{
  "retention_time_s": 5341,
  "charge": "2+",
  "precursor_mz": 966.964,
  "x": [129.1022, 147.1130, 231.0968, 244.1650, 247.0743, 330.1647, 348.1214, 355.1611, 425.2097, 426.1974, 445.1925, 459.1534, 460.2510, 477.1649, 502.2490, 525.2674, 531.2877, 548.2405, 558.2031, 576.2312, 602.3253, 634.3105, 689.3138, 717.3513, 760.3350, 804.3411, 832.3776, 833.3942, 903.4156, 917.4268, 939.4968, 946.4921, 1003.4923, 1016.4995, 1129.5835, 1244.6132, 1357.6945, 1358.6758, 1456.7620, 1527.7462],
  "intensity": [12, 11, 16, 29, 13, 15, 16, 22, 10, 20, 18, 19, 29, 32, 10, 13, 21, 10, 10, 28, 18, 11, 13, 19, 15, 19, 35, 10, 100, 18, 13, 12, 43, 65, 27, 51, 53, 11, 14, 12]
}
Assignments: y1 +K = 147.1130; y4 +GQQ = 460.2510; y5 +A = 531.2877; y6 +A = 602.3253; y7 +D = 717.3513; y8 +D = 832.3776; y9 +A = 903.4156; y10 +I = 1016.4995; y11 +L = 1129.5835; y12 +D = 1244.6132; y13 +L = 1357.6945; y14 +V = 1456.7620; b2 +MD = 247.0743; b3 +T = 348.1214; b4 +E = 477.1649; b5 +V = 576.2312; b6 +L = 689.3138; b7 +D = 804.3411; b8 +L = 917.4268; y1-H2O = 129.1022; b4-H2O = 459.1534; a5 = 548.2405; int TE = 231.0968; int TEV = 330.1647; int DTEV = 445.1925
Assignment: MDTEVLDLIADDAAGQQK
How sure: 99%
Could also be: none
Intensity explained: 73%
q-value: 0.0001
Protein's organism: Marchantia polymorpha
Measured neutral mass: 1931.913 Da
Residues the ladder does not order: M1-D2, G15-Q17

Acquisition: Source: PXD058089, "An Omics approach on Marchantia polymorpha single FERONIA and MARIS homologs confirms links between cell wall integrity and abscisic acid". Sample from Marchantia polymorpha. Cleaved with trypsin. The spectra come from Q Exactive Plus, and fragmentation was by HCD.